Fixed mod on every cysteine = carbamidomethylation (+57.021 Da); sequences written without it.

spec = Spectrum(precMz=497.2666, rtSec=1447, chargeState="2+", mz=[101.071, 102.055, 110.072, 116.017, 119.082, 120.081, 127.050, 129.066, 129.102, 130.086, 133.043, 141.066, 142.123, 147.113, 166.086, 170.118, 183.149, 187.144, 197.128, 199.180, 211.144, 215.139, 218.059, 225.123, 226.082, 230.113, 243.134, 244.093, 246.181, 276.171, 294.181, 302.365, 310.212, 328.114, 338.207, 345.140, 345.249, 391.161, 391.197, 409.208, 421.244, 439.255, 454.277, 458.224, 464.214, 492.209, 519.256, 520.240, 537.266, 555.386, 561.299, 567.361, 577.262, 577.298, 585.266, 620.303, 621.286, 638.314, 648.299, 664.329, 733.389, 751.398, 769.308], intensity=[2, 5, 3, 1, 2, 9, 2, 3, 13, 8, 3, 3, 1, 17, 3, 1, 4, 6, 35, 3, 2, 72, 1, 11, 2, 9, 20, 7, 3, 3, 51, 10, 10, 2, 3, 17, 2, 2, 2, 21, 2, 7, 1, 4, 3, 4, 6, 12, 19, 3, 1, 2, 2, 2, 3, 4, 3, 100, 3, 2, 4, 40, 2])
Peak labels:
m/z 101.071: imm(Q)
m/z 102.055: a1
m/z 120.081: imm(F)
m/z 129.102: y1-H2O
m/z 130.086: y1-NH3
m/z 147.113: y1
m/z 215.139: a2
m/z 225.123: b2-H2O
m/z 230.113: internal TQ
m/z 243.134: b2
m/z 244.093: internal QD
m/z 276.171: y2-H2O
m/z 294.181: y2
m/z 338.207: b3-H2O
m/z 345.140: internal TQD
m/z 391.161: internal QDF
m/z 391.197: y3-H2O
m/z 409.208: y3
m/z 439.255: b4-H2O
m/z 458.224: internal ITQD
m/z 492.209: internal TQDF
m/z 519.256: y4-H2O
m/z 520.240: y4-NH3
m/z 537.266: y4
m/z 620.303: y5-H2O
m/z 621.286: y5-NH3
m/z 638.314: y5
m/z 733.389: y6-H2O
m/z 751.398: y6
Proposed sequence: ELITQDFK (confidence 0.99)
PTMs: none
Molecular formula: C45H72N10O15
Calculated monoisotopic mass: 992.5179 Da
Matched intensity: 78%
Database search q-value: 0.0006
Protein: Small ribosomal subunit protein uS11 (rpsK, Q5ZYM0)
Protein's organism: Legionella pneumophila
Neutral mass: 992.519 Da
Residues the ladder does not order: E1-L2

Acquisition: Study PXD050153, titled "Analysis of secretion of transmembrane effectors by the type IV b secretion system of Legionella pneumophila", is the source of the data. organism=Legionella pneumophila. For digestion, trypsin was used. These are HCD spectra acquired on Q Exactive.